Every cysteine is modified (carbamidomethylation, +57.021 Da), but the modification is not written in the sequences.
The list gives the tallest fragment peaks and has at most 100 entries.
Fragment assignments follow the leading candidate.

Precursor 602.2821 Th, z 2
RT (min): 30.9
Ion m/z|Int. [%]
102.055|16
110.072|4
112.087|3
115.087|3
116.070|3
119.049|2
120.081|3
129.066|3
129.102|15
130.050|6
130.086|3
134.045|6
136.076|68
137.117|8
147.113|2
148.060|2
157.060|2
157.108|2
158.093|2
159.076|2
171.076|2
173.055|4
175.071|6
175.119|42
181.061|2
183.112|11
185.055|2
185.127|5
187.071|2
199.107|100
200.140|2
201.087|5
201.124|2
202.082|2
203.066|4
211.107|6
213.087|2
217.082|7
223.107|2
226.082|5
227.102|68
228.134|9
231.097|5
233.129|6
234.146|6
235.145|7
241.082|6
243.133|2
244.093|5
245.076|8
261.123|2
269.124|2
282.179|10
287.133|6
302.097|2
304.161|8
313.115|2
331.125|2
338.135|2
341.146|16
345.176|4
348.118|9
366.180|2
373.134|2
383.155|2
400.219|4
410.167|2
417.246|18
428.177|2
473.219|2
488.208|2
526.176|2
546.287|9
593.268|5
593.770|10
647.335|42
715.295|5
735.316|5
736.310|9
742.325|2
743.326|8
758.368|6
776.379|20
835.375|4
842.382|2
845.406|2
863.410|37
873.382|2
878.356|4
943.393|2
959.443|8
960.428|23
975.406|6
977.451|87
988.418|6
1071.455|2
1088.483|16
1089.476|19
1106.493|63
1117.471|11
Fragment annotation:
| m/z | ion |
|---|---|
| 102.055 | imm. E |
| 112.087 | imm. R-17 |
| 157.108 | y1-18 |
| 158.093 | y1-17 |
| 175.119 | y1 |
| 199.107 | a2 |
| 202.082 | int(NS) |
| 213.087 | int(ET-18) |
| 217.082 | int(SE) |
| 226.082 | int(EN-18) |
| 227.102 | b2 |
| 231.097 | int(ET) |
| 243.133 | int(EL) |
| 244.093 | int(EN) |
| 287.133 | y2-17 |
| 304.161 | y2 |
| 313.115 | int(ENS-18) |
| 331.125 | int(ENS) |
| 341.146 | b3 |
| 400.219 | y3-17 |
| 410.167 | b4-18 |
| 417.246 | y3 |
| 428.177 | b4 |
| 546.287 | y4 |
| 593.268 | p-18^2 |
| 647.335 | y5 |
| 758.368 | y6-18 |
| 776.379 | y6 |
| 845.406 | y7-18 |
| 863.410 | y7 |
| 959.443 | y8-18 |
| 960.428 | y8-17 |
| 977.451 | y8 |
| 1088.483 | y9-18 |
| 1089.476 | y9-17 |
| 1106.493 | y9 |
ID: PENSETELER
Probability correct: 99%
Mods: none; Calculated monoisotopic mass: 1202.5415 Da; Error: +6.8 ppm; Matched intensity: 65%; Cleavages seen: 9 of 9; Source protein: Shootin-1 (SHTN1, A0MZ66); Residues: 470-479

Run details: Organism: Homo sapiens. The peptide ions were fragmented by HCD.